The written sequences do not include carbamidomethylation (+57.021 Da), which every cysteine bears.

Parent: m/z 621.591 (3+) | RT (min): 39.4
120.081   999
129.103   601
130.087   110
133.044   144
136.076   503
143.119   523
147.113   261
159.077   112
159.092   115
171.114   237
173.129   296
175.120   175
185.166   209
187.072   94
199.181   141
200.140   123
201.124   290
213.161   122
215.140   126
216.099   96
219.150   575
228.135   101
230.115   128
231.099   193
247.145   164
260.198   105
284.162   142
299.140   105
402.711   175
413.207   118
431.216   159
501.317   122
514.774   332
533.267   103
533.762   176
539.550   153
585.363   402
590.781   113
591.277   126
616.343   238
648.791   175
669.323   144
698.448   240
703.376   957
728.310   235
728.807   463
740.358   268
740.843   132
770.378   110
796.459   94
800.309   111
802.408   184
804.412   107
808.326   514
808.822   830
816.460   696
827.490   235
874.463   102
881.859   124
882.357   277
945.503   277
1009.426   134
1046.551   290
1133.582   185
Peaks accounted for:
175.120: y1 +R
804.412: y7
402.711: y7^2+
533.762: y9^2+ +FN[Deamidated]
591.277: y10^2+ +D
648.791: y11^2+ +D
728.807: y12^2+ +C
808.822: y13^2+ +C
539.550: y13^3+
882.357: y14^2+ +F
247.145: b2 +VF
800.309: y13-NH3^2+
219.150: a2
120.081: imm(F)
133.044: imm(C(cam))
Candidate: VFCCDDFN[Deamidated]GFDRGPR
How sure: probable, 95%
Also possible: none close
Elemental formula: C79H111N23O26S2; Intensity explained: 29%; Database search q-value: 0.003; Observed mass: 1861.751 Da; Stretches of unproven order: F7-N8, G9-P14

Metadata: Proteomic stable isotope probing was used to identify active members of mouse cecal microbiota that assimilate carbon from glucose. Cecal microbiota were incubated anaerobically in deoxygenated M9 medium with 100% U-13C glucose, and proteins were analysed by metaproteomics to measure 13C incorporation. Conditions of this sample: organism: mouse cecal microbiota; treatment: 100% U-13C glucose labelling; medium: deoxygenated M9 medium with 0.3 g/L sodium thioglycolate; setting: anaerobic incubation. Protease used: trypsin. Instrument: Orbitrap Fusion Lumos (fragmentation by HCD).